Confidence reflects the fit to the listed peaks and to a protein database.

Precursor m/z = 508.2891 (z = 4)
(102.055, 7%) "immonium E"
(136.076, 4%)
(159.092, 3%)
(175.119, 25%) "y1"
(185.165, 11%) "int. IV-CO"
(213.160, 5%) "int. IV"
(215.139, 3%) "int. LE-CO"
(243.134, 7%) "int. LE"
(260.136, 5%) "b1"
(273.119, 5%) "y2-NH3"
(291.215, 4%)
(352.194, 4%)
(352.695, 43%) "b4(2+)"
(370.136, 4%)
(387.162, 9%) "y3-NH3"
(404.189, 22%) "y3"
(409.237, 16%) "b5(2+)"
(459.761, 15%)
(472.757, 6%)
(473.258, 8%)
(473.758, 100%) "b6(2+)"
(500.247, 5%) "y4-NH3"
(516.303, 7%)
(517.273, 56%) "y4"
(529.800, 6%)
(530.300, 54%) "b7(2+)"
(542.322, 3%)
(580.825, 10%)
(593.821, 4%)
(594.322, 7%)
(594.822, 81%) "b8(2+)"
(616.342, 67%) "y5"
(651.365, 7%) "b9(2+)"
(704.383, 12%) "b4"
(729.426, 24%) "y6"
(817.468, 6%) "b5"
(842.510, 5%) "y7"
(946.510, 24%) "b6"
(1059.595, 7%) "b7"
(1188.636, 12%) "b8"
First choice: (+144.10)-DK(+144.10)GDLELEIIVLNDR
Confidence in the match: firm, 99%
Modifications: an iTRAQ 4-plex tag on the N-terminus and an iTRAQ 4-plex tag on K2
Chemical formula: C83[13C]6H152N22[15N]2O29
Monoisotopic mass: 2029.1299 Da
Precursor mass error: -1.3 ppm
Cleavages seen: 11 of 14
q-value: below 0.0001
Protein match: Outer dense fiber protein 2 (Odf2, A3KGV1)
Residues: 454-468
Organism: Mus musculus
Residues the ladder does not order: K2-D4, N13-D14

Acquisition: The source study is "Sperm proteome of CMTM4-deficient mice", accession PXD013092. The sample comes from Mus musculus. Experimental condition: material: sperm; itraq mix: Cmtm4 knockout and wild type. Digested with trypsin. Which instrument? Q Exactive.